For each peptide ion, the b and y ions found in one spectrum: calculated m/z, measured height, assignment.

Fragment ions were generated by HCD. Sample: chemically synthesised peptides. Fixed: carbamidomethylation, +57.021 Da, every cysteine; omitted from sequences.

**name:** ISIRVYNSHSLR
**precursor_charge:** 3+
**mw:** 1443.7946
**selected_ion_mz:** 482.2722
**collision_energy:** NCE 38
	175.119 = 39 = y1
	201.123 = 43 = b2
	235.658 = 2 = b4(2+)
	256.651 = 14 = y4(2+)
	288.203 = 9 = y2
	300.167 = 4 = y5(2+)
	375.235 = 54 = y3
	438.720 = 2 = y7(2+)
	470.309 = 10 = b4
	488.254 = 2 = y8(2+)
	512.294 = 21 = y4
	566.305 = 5 = y9(2+)
	569.377 = 5 = b5
	579.307 = 2 = b10(2+)
	599.326 = 14 = y5
	622.847 = 15 = y10(2+)
	666.363 = 100 = y11(2+)
	713.369 = 10 = y6
	732.440 = 6 = b6
	846.483 = 9 = b7
	876.432 = 10 = y7
	933.515 = 4 = b8
	975.501 = 9 = y8
	1157.606 = 2 = b10

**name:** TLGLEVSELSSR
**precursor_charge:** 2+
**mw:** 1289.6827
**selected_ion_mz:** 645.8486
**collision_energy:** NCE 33
	175.119 = 4 = y1
	215.139 = 34 = b2
	262.151 = 4 = y2
	272.160 = 48 = b3
	349.183 = 11 = y3
	385.245 = 6 = b4
	462.267 = 14 = y4
	514.287 = 4 = b5
	591.310 = 11 = y5
	613.356 = 1 = b6
	678.342 = 60 = y6
	777.410 = 55 = y7
	906.453 = 68 = y8
	1019.537 = 13 = y9
	1076.558 = 100 = y10

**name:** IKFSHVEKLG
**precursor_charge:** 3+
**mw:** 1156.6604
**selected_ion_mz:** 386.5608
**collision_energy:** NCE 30
	189.123 = 44 = y2
	242.186 = 15 = b2
	273.168 = 3 = y5(2+)
	307.176 = 4 = b5(2+)
	317.218 = 28 = y3
	341.698 = 73 = y6(2+)
	385.214 = 50 = y7(2+)
	389.255 = 3 = b3
	421.232 = 25 = b7(2+)
	446.261 = 30 = y4
	458.748 = 95 = y8(2+)
	485.279 = 42 = b8(2+)
	522.795 = 100 = y9(2+)
	545.329 = 27 = y5
	613.346 = 7 = b5
	682.388 = 16 = y6
	769.420 = 18 = y7
	841.457 = 10 = b7
	916.489 = 10 = y8

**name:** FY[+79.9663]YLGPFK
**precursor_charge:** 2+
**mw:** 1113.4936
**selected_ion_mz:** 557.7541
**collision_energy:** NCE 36
	147.113 = 54 = y1
	294.181 = 18 = y2
	391.105 = 30 = b2
	391.234 = 47 = y3
	448.255 = 100 = y4
	554.169 = 29 = b3
	561.340 = 41 = y5
	724.403 = 19 = y6
	967.432 = 57 = y7

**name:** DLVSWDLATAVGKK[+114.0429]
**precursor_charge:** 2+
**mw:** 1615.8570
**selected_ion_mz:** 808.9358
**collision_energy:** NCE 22
	229.118 = 45 = b2
	261.156 = 33 = y1
	328.187 = 43 = b3
	389.251 = 11 = y2
	415.219 = 23 = b4
	446.272 = 100 = y3
	545.341 = 43 = y4
	601.298 = 6 = b5
	601.830 = 6 = y10(2+)
	616.378 = 40 = y5
	645.346 = 43 = y11(2+)
	694.880 = 41 = y12(2+)
	716.325 = 20 = b6
	717.425 = 65 = y6
	751.422 = 7 = y13(2+)
	788.462 = 57 = y7
	829.409 = 19 = b7
	900.446 = 21 = b8
	901.547 = 31 = y8
	1001.494 = 17 = b9
	1016.573 = 63 = y9
	1072.531 = 12 = b10
	1171.599 = 27 = b11
	1202.653 = 34 = y10
	1228.621 = 3 = b12
	1289.685 = 64 = y11
	1356.716 = 2 = b13
	1388.753 = 6 = y12

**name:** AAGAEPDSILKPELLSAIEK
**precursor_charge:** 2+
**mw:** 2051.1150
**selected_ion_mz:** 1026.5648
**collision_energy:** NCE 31
	143.081 = 5 = b2
	147.113 = 13 = y1
	200.103 = 30 = b3
	271.140 = 30 = b4
	276.155 = 23 = y2
	389.239 = 15 = y3
	400.183 = 31 = b5
	460.277 = 14 = y4
	497.235 = 1 = b6
	527.282 = 4 = b11(2+)
	547.309 = 22 = y5
	564.337 = 3 = y10(2+)
	612.262 = 4 = b7
	660.393 = 10 = y6
	677.421 = 1 = y12(2+)
	699.294 = 10 = b8
	720.937 = 8 = y13(2+)
	753.414 = 2 = b15(2+)
	773.477 = 8 = y7
	778.451 = 2 = y14(2+)
	812.378 = 13 = b9
	826.977 = 63 = y15(2+)
	832.449 = 1 = b17(2+)
	891.498 = 7 = y16(2+)
	902.519 = 2 = y8
	925.463 = 10 = b10
	927.017 = 2 = y17(2+)
	955.528 = 8 = y18(2+)
	991.046 = 3 = y19(2+)
	999.572 = 100 = y9
	1053.557 = 4 = b11
	1127.667 = 31 = y10
	1240.751 = 31 = y11
	1353.835 = 8 = y12
	1392.737 = 2 = b14
	1440.867 = 9 = y13
	1505.821 = 3 = b15
	1555.894 = 4 = y14
	1592.853 = 1 = b16
	1652.947 = 43 = y15
	1663.890 = 3 = b17
	1776.974 = 3 = b18
	1781.990 = 2 = y16

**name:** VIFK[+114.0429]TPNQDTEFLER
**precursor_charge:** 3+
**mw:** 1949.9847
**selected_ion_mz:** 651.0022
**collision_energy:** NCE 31
	175.119 = 18 = y1
	213.160 = 79 = b2
	304.162 = 14 = y2
	360.228 = 3 = b3
	397.706 = 1 = y6(2+)
	417.246 = 18 = y3
	519.249 = 2 = y8(2+)
	564.314 = 35 = y4
	576.270 = 3 = y9(2+)
	602.366 = 4 = b4
	624.796 = 41 = y10(2+)
	675.320 = 41 = y11(2+)
	693.357 = 24 = y5
	694.346 = 7 = b11(2+)
	703.414 = 6 = b5
	794.404 = 43 = y6
	796.389 = 22 = y12(2+)
	869.923 = 54 = y13(2+)
	909.431 = 38 = y7
	914.509 = 1 = b7
	926.465 = 3 = y14(2+)
	1037.490 = 16 = y8
	1151.533 = 8 = y9
	1248.585 = 100 = y10
	1349.633 = 42 = y11

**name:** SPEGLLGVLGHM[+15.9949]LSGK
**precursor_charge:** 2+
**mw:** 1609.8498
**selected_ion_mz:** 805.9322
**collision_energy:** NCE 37
	147.113 = 21 = y1
	185.092 = 100 = b2
	204.134 = 24 = y2
	291.166 = 41 = y3
	314.135 = 40 = b3
	371.156 = 100 = b4
	404.250 = 34 = y4
	484.240 = 97 = b5
	551.286 = 34 = y5
	564.316 = 6 = y11(2+)
	597.324 = 16 = b6
	654.346 = 19 = b7
	688.345 = 23 = y6
	745.366 = 57 = y7
	753.414 = 17 = b8
	858.450 = 50 = y8
	923.520 = 4 = b10
	957.519 = 11 = y9
	1014.540 = 73 = y10
	1127.624 = 40 = y11
	1207.614 = 6 = b12
	1297.730 = 17 = y13

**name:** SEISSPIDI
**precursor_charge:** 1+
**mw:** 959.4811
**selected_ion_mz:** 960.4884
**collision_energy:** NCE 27
	217.082 = 10 = b2
	247.129 = 4 = y2
	330.166 = 10 = b3
	360.213 = 3 = y3
	417.198 = 4 = b4
	457.266 = 100 = y4
	504.230 = 6 = b5
	544.298 = 19 = y5
	601.283 = 4 = b6
	631.330 = 4 = y6
	714.367 = 6 = b7
	744.414 = 2 = y7
	829.394 = 4 = b8

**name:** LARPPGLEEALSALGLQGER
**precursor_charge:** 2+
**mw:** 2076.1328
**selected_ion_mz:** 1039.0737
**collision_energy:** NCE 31
	175.119 = 35 = y1
	185.128 = 3 = b2
	304.162 = 4 = y2
	341.230 = 96 = b3
	361.183 = 5 = y3
	438.282 = 2 = b4
	489.242 = 4 = y4
	574.327 = 2 = b11(2+)
	592.357 = 3 = b6
	602.326 = 3 = y5
	617.843 = 3 = b12(2+)
	653.362 = 3 = b13(2+)
	659.347 = 10 = y6
	738.414 = 6 = b15(2+)
	772.431 = 5 = y7
	820.436 = 2 = y16(2+)
	834.483 = 13 = b8
	843.468 = 5 = y8
	858.986 = 2 = b17(2+)
	868.963 = 100 = y17(2+)
	930.500 = 8 = y9
	947.013 = 10 = y18(2+)
	952.018 = 2 = b19(2+)
	963.526 = 19 = b9
	982.532 = 3 = y19(2+)
	1034.563 = 5 = b10
	1043.584 = 6 = y10
	1114.621 = 23 = y11
	1147.647 = 7 = b11
	1234.679 = 4 = b12
	1243.664 = 17 = y12
	1305.716 = 6 = b13
	1372.707 = 4 = y13
	1418.800 = 11 = b14
	1475.822 = 5 = b15
	1485.791 = 3 = y14
	1542.812 = 7 = y15
	1588.906 = 8 = b16
	1639.865 = 8 = y16
	1716.964 = 4 = b17
	1736.918 = 57 = y17
	1773.986 = 2 = b18
	1903.028 = 16 = b19

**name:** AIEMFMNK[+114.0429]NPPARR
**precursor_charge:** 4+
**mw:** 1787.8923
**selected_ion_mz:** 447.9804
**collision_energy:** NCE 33
	175.119 = 17 = y1
	185.128 = 16 = b2
	250.159 = 3 = y4(2+)
	298.685 = 20 = y5(2+)
	314.171 = 5 = b3
	355.706 = 14 = y6(2+)
	399.880 = 2 = y9(3+)
	445.212 = 2 = b4
	448.903 = 7 = y10(3+)
	476.775 = 21 = y7(2+)
	492.583 = 2 = y11(3+)
	499.310 = 5 = y4
	533.797 = 62 = y8(2+)
	596.363 = 12 = y5
	599.317 = 86 = y9(2+)
	672.851 = 100 = y10(2+)
	710.406 = 3 = y6
	738.372 = 26 = y11(2+)
	802.893 = 11 = y12(2+)